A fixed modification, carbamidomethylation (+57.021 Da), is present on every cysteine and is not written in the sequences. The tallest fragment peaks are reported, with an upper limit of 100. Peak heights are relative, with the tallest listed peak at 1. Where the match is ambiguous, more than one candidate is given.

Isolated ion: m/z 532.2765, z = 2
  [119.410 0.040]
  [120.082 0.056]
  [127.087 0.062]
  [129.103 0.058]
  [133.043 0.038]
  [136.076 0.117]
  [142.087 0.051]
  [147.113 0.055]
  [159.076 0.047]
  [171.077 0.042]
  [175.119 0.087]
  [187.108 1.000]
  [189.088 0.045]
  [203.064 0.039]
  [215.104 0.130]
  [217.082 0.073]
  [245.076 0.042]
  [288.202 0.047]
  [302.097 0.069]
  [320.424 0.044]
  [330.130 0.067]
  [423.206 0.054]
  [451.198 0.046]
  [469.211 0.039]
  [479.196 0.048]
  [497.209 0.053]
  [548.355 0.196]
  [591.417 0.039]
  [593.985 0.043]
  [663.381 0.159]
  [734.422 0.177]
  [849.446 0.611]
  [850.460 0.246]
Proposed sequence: DVDADLFIR (confidence 99%)
PTMs: none
Elemental formula: C47H74N12O16
Calculated mass: 1062.5346 Da
Mass error: +3.6 ppm
Matched intensity: 66%
Backbone bonds with an ion: 6 of 8
Order not fixed by the main ion series: D1-V2, L6-F7
Interpreted peaks: {"y1": 175.119, "y2": 288.202, "y4": 548.355, "y5": 663.381, "y6": 734.422, "y7": 849.446, "b2": 215.104, "b3": 330.130, "a2": 187.108, "int. DAD": 302.097, "imm(F)": 120.082}

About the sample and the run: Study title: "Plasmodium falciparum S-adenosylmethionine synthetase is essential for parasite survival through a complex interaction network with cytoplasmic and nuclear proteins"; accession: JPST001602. The sample: organism: Plasmodium falciparum; strain: NF54; extract: streptavidin pull-down of biotinylated proteins; method: nanoLC-MS/MS Orbitrap Exploris 480 DDA positive mode. The proteins underwent trypsin digestion. Fragmentation: HCD.